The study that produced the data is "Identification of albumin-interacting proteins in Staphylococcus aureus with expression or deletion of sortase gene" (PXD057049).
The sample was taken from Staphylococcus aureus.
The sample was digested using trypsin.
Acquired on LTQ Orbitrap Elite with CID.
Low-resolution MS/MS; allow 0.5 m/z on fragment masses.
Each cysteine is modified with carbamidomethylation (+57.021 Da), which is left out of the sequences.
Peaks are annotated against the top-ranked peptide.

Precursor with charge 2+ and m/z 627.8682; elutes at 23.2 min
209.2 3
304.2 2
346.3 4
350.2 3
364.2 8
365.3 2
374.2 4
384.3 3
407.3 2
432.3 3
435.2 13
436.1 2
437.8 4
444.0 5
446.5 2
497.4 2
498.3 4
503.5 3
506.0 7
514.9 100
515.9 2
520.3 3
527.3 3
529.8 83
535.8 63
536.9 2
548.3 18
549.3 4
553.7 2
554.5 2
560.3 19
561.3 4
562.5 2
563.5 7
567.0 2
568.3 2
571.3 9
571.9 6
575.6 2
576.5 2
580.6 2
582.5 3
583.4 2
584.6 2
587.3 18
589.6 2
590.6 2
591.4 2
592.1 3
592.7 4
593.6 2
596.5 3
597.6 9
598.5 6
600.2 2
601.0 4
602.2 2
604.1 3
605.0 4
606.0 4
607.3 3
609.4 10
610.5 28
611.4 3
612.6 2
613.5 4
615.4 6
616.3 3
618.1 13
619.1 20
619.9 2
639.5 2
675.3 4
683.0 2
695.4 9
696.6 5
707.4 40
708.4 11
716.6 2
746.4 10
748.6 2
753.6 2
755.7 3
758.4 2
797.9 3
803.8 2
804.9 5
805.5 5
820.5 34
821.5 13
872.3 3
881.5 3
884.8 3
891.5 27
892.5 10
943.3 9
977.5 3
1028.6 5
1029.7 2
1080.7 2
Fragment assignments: y3 +KAR (374.2), y5 +GE (560.3), y6 +F (707.4), y7 +I (820.5), y8 +A (891.5), y9 +H (1028.6), y9++ (514.9), y10++ +L (571.3), b3 +LLH (364.2), b4 +A (435.2), b5 +I (548.3), b6 +F (695.4), b8 +GE (881.5), b10 +KA (1080.7), b2-H2O (209.2), b3-H2O (346.3), a5 (520.3), p-H2O++ (619.1), b3 isotope (365.3), b4 isotope (436.1), b5 isotope (549.3), y5 isotope (561.3), b6 isotope (696.6), y6 isotope (708.4), y7 isotope (821.5), y8 isotope (892.5), y9 isotope (1029.7)
Top hit: LLHAIFGEKAR
How sure: confident, 99%
Modifications: none; Formula: C58H95N17O14; Mass error: -2.1 ppm; Backbone bonds with an ion: 8 of 10; Organism: Staphylococcus aureus; Neutral mass: 1253.722 Da; Residues whose order the peaks leave open: G7-E8, K9-A10